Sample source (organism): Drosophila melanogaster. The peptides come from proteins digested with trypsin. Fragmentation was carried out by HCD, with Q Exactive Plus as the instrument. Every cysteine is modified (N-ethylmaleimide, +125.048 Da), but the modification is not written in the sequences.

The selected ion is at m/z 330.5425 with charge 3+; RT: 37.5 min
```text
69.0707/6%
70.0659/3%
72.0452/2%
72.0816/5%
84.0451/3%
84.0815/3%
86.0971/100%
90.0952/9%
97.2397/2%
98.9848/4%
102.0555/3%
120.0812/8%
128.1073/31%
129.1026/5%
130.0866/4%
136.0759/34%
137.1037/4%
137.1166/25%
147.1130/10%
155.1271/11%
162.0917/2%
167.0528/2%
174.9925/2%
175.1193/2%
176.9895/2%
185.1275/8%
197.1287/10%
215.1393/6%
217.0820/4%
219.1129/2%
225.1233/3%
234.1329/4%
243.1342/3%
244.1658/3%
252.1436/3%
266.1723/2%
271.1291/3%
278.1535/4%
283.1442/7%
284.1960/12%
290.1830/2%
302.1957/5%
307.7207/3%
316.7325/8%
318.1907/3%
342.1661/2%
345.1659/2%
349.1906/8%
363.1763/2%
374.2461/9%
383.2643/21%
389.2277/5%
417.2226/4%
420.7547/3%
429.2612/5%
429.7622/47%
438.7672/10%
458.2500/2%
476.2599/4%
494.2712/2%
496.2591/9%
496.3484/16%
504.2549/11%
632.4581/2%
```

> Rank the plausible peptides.
IEDK[Label:13C(6)15N(2)]LVVR[Label:13C(6)15N(4)], 0.99

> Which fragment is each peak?
72.0816: V immonium, 84.0451: E-H2O immonium, 86.0971: L/I immonium, 102.0555: E immonium, 185.1275: y1, 215.1393: a2, 225.1233: b2-H2O, 243.1342: b2, 252.1436: int. DK[Label:13C(6)15N(2)], 284.1960: y2, 316.7325: y5++, 374.2461: y6++, 383.2643: y3, 429.7622: y7-H2O++, 438.7672: y7++, 476.2599: b4-H2O, 494.2712: b4, 496.3484: y4, 632.4581: y5

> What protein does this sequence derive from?
Coatomer subunit delta (deltaCOP, Q9W555), residues 298 to 305 (not unique: other genes encoding it, 1).

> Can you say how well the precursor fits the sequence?
The calculated m/z is 330.5418, so the error is +2.1 ppm.

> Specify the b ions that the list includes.
b2 and b4.